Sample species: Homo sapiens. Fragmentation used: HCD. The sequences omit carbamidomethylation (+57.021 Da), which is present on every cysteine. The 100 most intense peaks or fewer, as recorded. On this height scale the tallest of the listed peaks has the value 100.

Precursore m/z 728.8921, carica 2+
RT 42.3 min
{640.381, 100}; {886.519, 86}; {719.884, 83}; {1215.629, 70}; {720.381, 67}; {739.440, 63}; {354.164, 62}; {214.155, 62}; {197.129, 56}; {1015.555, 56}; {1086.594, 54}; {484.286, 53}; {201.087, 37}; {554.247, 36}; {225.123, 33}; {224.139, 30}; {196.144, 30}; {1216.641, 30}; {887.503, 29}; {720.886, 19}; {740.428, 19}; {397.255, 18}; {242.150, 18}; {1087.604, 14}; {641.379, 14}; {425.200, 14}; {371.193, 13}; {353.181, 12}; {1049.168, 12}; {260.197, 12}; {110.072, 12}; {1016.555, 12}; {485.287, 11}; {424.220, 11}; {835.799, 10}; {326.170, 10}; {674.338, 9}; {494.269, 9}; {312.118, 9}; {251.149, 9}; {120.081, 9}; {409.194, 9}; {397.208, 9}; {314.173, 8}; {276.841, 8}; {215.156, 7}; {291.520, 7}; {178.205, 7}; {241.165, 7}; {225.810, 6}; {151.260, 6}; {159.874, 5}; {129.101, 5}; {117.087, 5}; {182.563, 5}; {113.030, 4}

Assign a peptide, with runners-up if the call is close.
{"QLEAEFVGVSHLK": "99%"}

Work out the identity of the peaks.
640.381,y6
886.519,y8
719.884,precursor-H2O^2
1215.629,y11
720.381,precursor-H2O^2 iso1
739.440,y7
354.164,b3-NH3
214.155,a2
1015.555,y9
1086.594,y10
484.286,y4
201.087,internal EA
554.247,b5-NH3
225.123,b2-NH3
224.139,b2-H2O
1216.641,y11 iso1
720.886,precursor-H2O^2 iso2
397.255,y3
242.150,b2
1087.604,y10 iso1
425.200,b4-NH3
371.193,b3
353.181,b3-H2O
260.197,y2
110.072,H immonium
1016.555,y9 iso1
485.287,y4 iso1
424.220,b4-H2O
251.149,internal HL
120.081,F immonium
314.173,internal LEA
215.156,a2 iso1
129.101,y1-H2O

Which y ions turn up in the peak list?
y2, y3, y4, y6, y7, y8, y9, y10 and y11.

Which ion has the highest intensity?
The ion observed at m/z 640.381 is y6. It represents the last 6 residues (GVSHLK), charge 1+.

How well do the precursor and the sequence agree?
-1.7 ppm, based on a calculated m/z of 728.8934.